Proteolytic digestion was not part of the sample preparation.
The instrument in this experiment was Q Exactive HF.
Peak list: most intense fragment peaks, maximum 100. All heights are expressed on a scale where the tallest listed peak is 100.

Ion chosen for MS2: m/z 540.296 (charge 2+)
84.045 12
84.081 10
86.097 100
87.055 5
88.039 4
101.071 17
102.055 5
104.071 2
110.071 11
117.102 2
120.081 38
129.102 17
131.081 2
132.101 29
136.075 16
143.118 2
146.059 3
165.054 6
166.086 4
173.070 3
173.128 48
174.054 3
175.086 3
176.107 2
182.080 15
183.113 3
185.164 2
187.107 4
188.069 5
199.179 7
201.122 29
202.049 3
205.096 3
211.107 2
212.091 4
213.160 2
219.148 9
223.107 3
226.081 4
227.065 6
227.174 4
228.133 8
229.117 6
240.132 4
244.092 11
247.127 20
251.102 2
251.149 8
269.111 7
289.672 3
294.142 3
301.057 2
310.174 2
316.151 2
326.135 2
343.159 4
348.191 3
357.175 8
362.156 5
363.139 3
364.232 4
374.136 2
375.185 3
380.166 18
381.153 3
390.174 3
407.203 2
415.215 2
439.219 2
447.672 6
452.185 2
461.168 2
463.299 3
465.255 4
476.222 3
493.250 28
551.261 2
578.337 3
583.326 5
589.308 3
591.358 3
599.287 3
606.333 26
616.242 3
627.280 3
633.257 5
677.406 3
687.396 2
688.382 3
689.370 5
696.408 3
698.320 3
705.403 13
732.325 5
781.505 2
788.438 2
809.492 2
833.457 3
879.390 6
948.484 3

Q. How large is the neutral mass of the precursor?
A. Applying (m/z − 1.00728) × 2 yields 1078.577 Da.

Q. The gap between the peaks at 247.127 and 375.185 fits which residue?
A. The spacing of 128.058 matches glutamine (Q), whose residue mass is 128.059.

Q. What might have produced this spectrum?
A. NQHLIVQDL
Reliability: 99%

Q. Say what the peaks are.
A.
* 84.045 = imm. Q-NH3
* 86.097 = imm. L/I
* 87.055 = a1
* 88.039 = imm. D
* 101.071 = imm. Q
* 110.071 = imm. H
* 132.101 = y1
* 226.081 = b2-NH3
* 229.117 = y2-H2O
* 247.127 = y2
* 343.159 = int. VQD
* 357.175 = y3-H2O
* 362.156 = b3-H2O
* 363.139 = b3-NH3
* 364.232 = int. HLI
* 375.185 = y3
* 380.166 = b3
* 463.299 = int. HLIV
* 465.255 = a4
* 476.222 = b4-NH3
* 493.250 = b4
* 578.337 = a5
* 589.308 = b5-NH3
* 606.333 = b5
* 677.406 = a6
* 687.396 = b6-H2O
* 705.403 = b6
* 833.457 = b7
* 948.484 = b8

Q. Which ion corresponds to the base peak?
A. m/z 86.097 = imm. L/I; the immonium ion of leucine or isoleucine.